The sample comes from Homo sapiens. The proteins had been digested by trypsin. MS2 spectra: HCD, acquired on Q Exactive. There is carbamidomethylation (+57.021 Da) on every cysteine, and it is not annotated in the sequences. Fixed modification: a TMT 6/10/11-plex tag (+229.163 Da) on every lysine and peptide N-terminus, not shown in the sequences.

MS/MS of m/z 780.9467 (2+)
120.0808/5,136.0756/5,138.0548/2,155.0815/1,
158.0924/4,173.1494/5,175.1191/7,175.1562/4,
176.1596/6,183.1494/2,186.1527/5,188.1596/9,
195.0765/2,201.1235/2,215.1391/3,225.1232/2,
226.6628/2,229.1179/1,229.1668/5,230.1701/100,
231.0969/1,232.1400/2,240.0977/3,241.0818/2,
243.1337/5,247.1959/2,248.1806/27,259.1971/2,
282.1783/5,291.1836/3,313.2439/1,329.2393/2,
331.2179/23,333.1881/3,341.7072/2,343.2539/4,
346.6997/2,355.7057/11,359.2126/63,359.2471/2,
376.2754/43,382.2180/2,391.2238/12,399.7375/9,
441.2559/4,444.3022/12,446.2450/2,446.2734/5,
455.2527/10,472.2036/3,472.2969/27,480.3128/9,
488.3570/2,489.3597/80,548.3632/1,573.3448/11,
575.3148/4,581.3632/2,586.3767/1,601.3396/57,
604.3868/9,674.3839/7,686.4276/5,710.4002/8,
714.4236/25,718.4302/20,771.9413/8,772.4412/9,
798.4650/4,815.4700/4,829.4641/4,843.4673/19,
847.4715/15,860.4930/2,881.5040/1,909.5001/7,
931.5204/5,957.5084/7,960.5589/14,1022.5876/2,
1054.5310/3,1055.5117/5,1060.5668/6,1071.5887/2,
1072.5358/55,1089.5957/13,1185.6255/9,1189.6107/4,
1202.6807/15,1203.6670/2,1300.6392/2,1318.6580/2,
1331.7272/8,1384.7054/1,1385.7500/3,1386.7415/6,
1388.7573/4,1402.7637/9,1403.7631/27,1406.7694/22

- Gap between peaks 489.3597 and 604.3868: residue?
  The spacing of 115.0271 matches aspartate (D), whose residue mass is 115.0269.

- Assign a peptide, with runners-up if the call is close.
  EIELENDLK
Est. probability: 99%
Other contenders: -

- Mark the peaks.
  y_1 (376.2754); y_2 (489.3597); y_3 (604.3868); y_4 (718.4302); y_5 (847.4715); y_6 (960.5589); y_7 (1089.5957); y_8 (1202.6807); b_1 (359.2126); b_2 (472.2969); b_3 (601.3396); b_4 (714.4236); b_5 (843.4673); b_6 (957.5084); b_7 (1072.5358); b_8 (1185.6255); y_1-NH3 (359.2471); y_3-H2O (586.3767); y_5-H2O (829.4641); y_7-H2O (1071.5887); b_7-H2O (1054.5310); b_7-NH3 (1055.5117); a_1 (331.2179); a_2 (444.3022); a_3 (573.3448); a_4 (686.4276); a_5 (815.4700); prec-H2O 2+ (771.9413); prec-NH3 2+ (772.4412); internal DL-CO (201.1235); internal IE-CO (215.1391); internal IE-H2O (225.1232); internal DL (229.1179); internal IE (243.1337); internal LEND (472.2036); whole tag (230.1701)